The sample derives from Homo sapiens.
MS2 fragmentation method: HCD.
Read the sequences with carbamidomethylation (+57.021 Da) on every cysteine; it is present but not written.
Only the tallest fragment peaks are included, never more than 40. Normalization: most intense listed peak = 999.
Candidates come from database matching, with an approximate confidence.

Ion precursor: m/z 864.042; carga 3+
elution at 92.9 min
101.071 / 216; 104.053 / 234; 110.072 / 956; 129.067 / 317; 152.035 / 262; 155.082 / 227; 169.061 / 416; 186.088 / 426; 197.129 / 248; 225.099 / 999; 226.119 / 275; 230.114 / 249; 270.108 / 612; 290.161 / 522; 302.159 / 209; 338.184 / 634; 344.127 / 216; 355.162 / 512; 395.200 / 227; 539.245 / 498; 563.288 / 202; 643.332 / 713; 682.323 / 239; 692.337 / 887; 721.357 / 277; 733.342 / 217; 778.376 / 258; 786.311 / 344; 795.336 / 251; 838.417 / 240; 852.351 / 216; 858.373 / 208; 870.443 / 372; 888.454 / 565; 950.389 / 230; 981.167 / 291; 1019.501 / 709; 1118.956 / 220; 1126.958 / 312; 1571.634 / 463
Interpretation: HSLPQEPVMPMDQSSMHSDHAQT
P(correct): 90%
PTMs: none | Theoretical neutral mass: 2589.1046 Da | Share of listed intensity explained: 60% | Bonds covered: 8 of 22 | Protein: Protein kinase C iota type (PRKCI, P41743) | Position in protein: 193-215 | Neutral mass: 2589.104 Da | Stretches of unproven order: H1-S2, P4-Q5, P10-M16, H17-T23
Assigned peaks:
101.071 imm(Q)
104.053 imm(M)
110.072 imm(H)
197.129 int PV
225.099 b2
226.119 int PQ
230.114 y2-18
338.184 b3
344.127 int PMD
355.162 int PQE
395.200 b7^2+
563.288 b5
682.323 int PQEPVM
692.337 b6
786.311 y14^2+
795.336 y7
858.373 p-17^3+
870.443 b8-18
888.454 b8
1019.501 b9
1126.958 y20^2+
1571.634 y14